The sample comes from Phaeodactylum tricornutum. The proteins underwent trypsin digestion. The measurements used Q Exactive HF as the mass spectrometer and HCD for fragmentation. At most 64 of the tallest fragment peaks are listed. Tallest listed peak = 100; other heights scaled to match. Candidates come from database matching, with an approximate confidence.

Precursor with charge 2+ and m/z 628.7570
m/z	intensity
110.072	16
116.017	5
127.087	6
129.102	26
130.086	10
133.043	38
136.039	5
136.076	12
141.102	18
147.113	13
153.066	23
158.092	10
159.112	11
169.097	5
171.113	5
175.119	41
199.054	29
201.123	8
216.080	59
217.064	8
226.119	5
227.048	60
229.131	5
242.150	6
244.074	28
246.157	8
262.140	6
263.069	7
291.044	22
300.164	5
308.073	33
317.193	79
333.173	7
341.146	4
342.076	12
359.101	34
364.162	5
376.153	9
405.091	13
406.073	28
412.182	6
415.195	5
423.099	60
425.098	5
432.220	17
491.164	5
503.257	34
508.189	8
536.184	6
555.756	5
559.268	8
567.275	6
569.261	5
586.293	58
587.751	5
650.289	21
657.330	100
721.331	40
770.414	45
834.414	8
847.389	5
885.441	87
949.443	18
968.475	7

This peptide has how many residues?
The peptide has 11 residues.

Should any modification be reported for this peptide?
The answer is yes: carbamidomethylation on C1, oxidation on M2 and oxidation on M6.

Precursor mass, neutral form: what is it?
It comes to 1255.499 Da, via (m/z − 1.00728) × 2.

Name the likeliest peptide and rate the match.
C[+57.0215]M[+15.9949]DLAM[+15.9949]ADAAR
How sure: high, 99%

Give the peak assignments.
- a1+, 133.043
- y1-NH3+, 158.092
- y1+, 175.119
- y2-NH3+, 229.131
- b2-CH4SO+, 244.074
- y2+, 246.157
- y3-NH3+, 300.164
- b2+, 308.073
- y3+, 317.193
- b3-CH4SO+, 359.101
- int(M[+15.9949]DL), 376.153
- b3-H2O+, 405.091
- y4-NH3+, 415.195
- b3+, 423.099
- y4+, 432.220
- y5+, 503.257
- a4+, 508.189
- b4+, 536.184
- y6-CH4SO+, 586.293
- y6+, 650.289
- y7-CH4SO+, 657.330
- y7+, 721.331
- y8-CH4SO+, 770.414
- y8+, 834.414
- y9-CH4SO+, 885.441
- y9+, 949.443

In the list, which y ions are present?
y1, y2, y3, y4, y5, y6, y7, y8 and y9.